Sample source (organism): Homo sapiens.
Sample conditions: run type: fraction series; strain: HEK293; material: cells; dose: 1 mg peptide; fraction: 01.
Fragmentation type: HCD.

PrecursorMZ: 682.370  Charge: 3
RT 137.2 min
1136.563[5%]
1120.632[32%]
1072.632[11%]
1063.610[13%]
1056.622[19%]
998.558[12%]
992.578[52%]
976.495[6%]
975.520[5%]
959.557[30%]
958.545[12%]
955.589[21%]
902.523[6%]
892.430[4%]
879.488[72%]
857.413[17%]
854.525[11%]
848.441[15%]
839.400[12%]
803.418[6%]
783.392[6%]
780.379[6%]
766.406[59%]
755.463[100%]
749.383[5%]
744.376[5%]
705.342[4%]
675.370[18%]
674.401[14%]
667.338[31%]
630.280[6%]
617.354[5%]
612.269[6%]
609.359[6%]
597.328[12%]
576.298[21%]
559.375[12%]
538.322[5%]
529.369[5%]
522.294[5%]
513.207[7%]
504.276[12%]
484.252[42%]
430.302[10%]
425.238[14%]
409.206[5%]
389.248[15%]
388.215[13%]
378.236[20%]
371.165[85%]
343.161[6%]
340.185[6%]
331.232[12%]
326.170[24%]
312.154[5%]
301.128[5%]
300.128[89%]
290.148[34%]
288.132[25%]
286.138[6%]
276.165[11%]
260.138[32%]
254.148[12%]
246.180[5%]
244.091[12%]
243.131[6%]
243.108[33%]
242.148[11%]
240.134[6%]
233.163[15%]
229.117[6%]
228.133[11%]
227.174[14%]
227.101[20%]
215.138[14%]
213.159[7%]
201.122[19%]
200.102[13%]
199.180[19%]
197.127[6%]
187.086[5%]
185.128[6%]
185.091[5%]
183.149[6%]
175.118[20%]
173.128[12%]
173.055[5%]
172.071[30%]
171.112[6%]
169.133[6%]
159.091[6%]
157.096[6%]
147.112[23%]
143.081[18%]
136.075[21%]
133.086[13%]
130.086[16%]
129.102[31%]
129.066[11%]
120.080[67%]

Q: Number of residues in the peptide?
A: Number of residues: 18.

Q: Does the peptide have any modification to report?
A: None to report.

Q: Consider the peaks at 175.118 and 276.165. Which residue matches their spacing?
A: Peak-to-peak difference 101.047; matches threonine (T), residue mass 101.048.

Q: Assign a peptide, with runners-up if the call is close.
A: RSYYRGAAGALLVYDITR, probability 90%

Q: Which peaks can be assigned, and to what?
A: 175.118 is y1, 276.165 is y2, 389.248 is y3, 504.276 is y4, 667.338 is y5, 766.406 is y6, 879.488 is y7, 992.578 is y8, 1063.610 is y9, 1120.632 is y10, 783.392 is b6, 749.383 is y6-NH3, 200.102 is internal GAA, 242.148 is internal GAL, 136.075 is immonium Y

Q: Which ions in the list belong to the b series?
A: b6.

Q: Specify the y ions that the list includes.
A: y1, y2, y3, y4, y5, y6, y7, y8, y9 and y10.